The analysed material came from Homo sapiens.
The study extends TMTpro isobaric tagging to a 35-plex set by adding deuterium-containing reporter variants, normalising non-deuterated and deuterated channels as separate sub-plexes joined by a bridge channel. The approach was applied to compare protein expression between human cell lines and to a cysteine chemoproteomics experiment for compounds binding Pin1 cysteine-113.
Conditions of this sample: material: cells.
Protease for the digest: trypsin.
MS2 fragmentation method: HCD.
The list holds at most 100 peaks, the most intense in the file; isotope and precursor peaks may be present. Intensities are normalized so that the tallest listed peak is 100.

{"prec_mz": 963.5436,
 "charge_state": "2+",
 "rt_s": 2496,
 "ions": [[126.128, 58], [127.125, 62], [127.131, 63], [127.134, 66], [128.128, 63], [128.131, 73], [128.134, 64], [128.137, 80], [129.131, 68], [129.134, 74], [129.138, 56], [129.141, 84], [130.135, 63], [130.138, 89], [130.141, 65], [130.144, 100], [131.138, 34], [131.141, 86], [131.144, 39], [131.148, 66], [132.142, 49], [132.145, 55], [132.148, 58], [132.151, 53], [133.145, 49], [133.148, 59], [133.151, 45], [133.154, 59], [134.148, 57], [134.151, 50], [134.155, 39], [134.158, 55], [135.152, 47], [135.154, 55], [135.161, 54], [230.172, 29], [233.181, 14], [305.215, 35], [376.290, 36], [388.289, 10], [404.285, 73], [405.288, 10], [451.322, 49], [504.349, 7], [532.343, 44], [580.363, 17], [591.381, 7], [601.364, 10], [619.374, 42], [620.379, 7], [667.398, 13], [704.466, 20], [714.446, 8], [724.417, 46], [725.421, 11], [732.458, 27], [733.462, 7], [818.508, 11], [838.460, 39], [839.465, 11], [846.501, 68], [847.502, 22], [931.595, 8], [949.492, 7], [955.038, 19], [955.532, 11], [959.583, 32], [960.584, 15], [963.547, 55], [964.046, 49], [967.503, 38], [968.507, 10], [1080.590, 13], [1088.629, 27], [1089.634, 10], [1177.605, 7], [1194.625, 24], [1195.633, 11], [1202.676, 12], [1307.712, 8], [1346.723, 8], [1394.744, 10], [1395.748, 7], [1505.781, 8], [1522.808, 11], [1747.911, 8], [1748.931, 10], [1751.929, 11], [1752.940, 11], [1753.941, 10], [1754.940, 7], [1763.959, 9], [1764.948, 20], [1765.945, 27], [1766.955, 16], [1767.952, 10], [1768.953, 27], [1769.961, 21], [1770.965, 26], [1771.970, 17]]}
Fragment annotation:
| m/z | ion |
|---|---|
| 126.128 | reporter ion |
| 127.125 | reporter ion |
| 127.131 | reporter ion |
| 127.134 | reporter ion |
| 128.128 | reporter ion |
| 128.131 | reporter ion |
| 128.134 | reporter ion |
| 128.137 | reporter ion |
| 129.131 | reporter ion |
| 129.134 | reporter ion |
| 129.138 | reporter ion |
| 129.141 | reporter ion |
| 130.135 | reporter ion |
| 130.138 | reporter ion |
| 130.141 | reporter ion |
| 130.144 | reporter ion |
| 131.138 | reporter ion |
| 131.141 | reporter ion |
| 131.144 | reporter ion |
| 131.148 | reporter ion |
| 132.142 | reporter ion |
| 132.145 | reporter ion |
| 132.148 | reporter ion |
| 132.151 | reporter ion |
| 133.145 | reporter ion |
| 133.148 | reporter ion |
| 133.151 | reporter ion |
| 133.154 | reporter ion |
| 134.148 | reporter ion |
| 134.151 | reporter ion |
| 134.155 | reporter ion |
| 134.158 | reporter ion |
| 135.152 | reporter ion |
| 135.154 | reporter ion |
| 135.161 | reporter ion |
| 305.215 | whole tag |
| 376.290 | a1+ |
| 404.285 | b1+ |
| 405.288 | b1+ 13C |
| 451.322 | y1+ |
| 504.349 | a2+ |
| 532.343 | b2+ |
| 580.363 | y2+ |
| 591.381 | a3+ |
| 601.364 | b3-H2O+ |
| 619.374 | b3+ |
| 620.379 | b3+ 13C |
| 667.398 | y3+ |
| 704.466 | a4+ |
| 714.446 | b4-H2O+ |
| 724.417 | y4+ |
| 725.421 | y4+ 13C |
| 732.458 | b4+ |
| 733.462 | b4+ 13C |
| 818.508 | a5+ |
| 838.460 | y5+ |
| 839.465 | y5+ 13C |
| 846.501 | b5+ |
| 847.502 | b5+ 13C |
| 931.595 | a6+ |
| 949.492 | y6-H2O+ |
| 955.038 | p-NH3++ |
| 955.532 | p-NH3++ 13C |
| 959.583 | b6+ |
| 960.584 | b6+ 13C |
| 963.547 | p++ |
| 964.046 | p++ 13C |
| 967.503 | y6+ |
| 968.507 | y6+ 13C |
| 1080.590 | y7+ |
| 1088.629 | b7+ |
| 1089.634 | b7+ 13C |
| 1177.605 | y8-NH3+ |
| 1194.625 | y8+ |
| 1195.633 | y8+ 13C |
| 1202.676 | b8+ |
| 1307.712 | y9+ |
| 1346.723 | b10+ |
| 1394.744 | y10+ |
| 1395.748 | y10+ 13C |
| 1505.781 | y11-NH3+ |
| 1522.808 | y11+ |
Match: (+304.21)-VQSLNIENGSEK(+304.21)
Estimated confidence: 99%
Modifications: a TMTpro tag on the N-terminus and a TMTpro tag on K12; Precursor error: +0.6 ppm; Explained intensity: 92%; Bond coverage: 11 of 11; Source protein: Thyroid receptor-interacting protein 11 (TRIP11, Q15643); Protein positions: 999-1010; Taxon: Homo sapiens; Measured neutral mass: 1925.073 Da; Order not fixed by the main ion series: none